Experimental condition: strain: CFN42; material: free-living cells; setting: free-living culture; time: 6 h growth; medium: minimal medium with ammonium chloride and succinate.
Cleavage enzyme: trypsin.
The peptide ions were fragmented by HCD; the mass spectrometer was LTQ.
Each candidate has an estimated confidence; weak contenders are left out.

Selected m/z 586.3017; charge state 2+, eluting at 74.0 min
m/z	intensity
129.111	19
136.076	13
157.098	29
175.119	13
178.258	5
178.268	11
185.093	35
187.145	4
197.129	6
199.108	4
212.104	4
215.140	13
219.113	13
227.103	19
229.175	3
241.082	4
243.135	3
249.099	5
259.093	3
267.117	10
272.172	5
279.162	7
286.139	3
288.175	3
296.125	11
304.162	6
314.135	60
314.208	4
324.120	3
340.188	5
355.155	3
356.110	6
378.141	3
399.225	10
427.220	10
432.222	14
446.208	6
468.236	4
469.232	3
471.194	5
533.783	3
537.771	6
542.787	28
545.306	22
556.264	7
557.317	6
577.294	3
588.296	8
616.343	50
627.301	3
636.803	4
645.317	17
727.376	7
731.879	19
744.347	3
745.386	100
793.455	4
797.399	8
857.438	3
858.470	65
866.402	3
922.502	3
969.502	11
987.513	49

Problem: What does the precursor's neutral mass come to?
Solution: Taking the proton mass 1.00728 off the m/z and then multiplying by 2 gives 1170.589 Da.

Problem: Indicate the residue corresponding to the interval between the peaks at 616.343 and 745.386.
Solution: Here the gap is 129.043, a match for glutamate (E) with its residue mass of 129.043.

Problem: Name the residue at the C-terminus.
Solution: R = arginine.

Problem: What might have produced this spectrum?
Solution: SPEIEALQER (0.99)

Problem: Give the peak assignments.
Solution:
  157.10 a2
  175.12 y1
  185.09 b2
  199.11 internal PE-CO
  215.14 internal EI-CO
  227.10 internal PE
  243.14 internal EI
  286.14 a3
  296.13 b3-H2O
  304.16 y2
  314.14 b3
  340.19 internal PEI
  399.23 a4
  427.22 b4
  432.22 y3
  469.23 internal PEIE
  533.78 y9-H2O++
  542.79 y9++
  545.31 y4
  556.26 b5
  577.29 prec-H2O++
  616.34 y5
  627.30 b6
  727.38 y6-H2O
  745.39 y6
  858.47 y7
  969.50 y8-H2O
  987.51 y8

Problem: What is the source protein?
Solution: Ferric uptake regulation protein (fur, Q2KD86), residues 107 to 116.

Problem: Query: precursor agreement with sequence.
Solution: Computed m/z 586.3013, giving +0.7 ppm error.